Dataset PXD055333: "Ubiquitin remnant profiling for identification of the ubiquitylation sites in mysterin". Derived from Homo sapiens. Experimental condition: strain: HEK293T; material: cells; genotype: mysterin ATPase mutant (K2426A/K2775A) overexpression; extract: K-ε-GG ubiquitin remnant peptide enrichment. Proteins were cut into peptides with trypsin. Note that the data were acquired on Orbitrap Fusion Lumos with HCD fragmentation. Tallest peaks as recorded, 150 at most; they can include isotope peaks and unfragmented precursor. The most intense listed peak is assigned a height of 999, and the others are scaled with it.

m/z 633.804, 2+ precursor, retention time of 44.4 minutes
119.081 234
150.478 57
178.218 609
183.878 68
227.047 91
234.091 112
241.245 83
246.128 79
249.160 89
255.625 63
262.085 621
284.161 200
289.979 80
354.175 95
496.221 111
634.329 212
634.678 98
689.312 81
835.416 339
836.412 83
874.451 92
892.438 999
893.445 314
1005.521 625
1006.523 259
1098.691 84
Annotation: a2 at 234.091, b2 at 262.085, y4 at 496.221, internal PK[GG]SMM at 689.312, y6 at 835.416, y6 isotope at 836.412, y7 at 892.438, y7 isotope at 893.445, y8 at 1005.521, y8 isotope at 1006.523
Peptide: TC[Carbamidomethyl]LGPK[GG]SMMK 85%; TC[Carbamidomethyl]LGPKSMMK[GG] 5%
The site of the modification is ambiguous.
Molecular formula: C51H91N15O16S3
Calculated mass: 1265.5930 Da
Backbone bonds with an ion: 4 of 9
From protein: T-complex protein 1 subunit gamma (CCT3, P49368)
Residues: 39-48